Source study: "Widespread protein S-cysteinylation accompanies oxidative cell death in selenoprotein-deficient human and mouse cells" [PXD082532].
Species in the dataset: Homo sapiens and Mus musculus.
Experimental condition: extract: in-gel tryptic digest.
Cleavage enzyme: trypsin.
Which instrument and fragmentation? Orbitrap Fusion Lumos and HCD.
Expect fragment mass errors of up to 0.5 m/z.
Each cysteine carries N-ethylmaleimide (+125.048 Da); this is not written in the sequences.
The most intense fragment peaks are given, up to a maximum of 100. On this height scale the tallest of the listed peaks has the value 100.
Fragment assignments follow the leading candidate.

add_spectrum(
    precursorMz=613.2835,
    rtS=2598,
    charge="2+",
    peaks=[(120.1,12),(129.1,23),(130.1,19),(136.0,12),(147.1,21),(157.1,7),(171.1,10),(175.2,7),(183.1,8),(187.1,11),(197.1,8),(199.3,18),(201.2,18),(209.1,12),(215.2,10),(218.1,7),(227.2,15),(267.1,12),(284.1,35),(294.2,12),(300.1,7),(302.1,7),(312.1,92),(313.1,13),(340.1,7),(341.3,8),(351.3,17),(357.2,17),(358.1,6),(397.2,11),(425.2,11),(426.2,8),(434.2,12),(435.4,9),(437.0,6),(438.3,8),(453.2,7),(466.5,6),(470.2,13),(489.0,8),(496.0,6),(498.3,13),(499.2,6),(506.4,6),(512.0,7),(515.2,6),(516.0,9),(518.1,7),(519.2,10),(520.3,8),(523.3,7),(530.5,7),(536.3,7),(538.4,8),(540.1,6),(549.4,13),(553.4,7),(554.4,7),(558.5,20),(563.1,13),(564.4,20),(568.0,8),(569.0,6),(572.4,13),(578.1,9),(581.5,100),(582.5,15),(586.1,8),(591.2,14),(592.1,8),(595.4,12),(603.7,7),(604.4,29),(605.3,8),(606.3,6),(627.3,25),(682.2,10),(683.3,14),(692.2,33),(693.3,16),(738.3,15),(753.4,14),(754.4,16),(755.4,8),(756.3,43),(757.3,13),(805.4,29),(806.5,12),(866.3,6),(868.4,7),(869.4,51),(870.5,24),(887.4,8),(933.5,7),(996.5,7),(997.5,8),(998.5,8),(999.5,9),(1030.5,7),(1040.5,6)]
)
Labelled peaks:
- 120.1: immonium F
- 129.1: y1-H2O
- 147.1: y1
- 201.2: a1
- 294.2: y2
- 340.1: b2-NH3
- 351.3: y3
- 357.2: b2
- 453.2: b3-NH3
- 470.2: b3
- 498.3: y4
- 604.4: parent-H2O++
- 627.3: y5
- 738.3: y6-H2O
- 756.3: y6
- 757.3: y6 iso1
- 869.4: y7
- 870.5: y7 iso1
- 997.5: y8
Suggested sequence: CKLEEM(+15.99)GFK [near certain]
PTMs: oxidation on M6 | Calculated monoisotopic mass: 1224.5519 Da | Precursor mass error: +0.5 ppm | Matched intensity: 27% | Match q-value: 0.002 | Residues the ladder does not order: none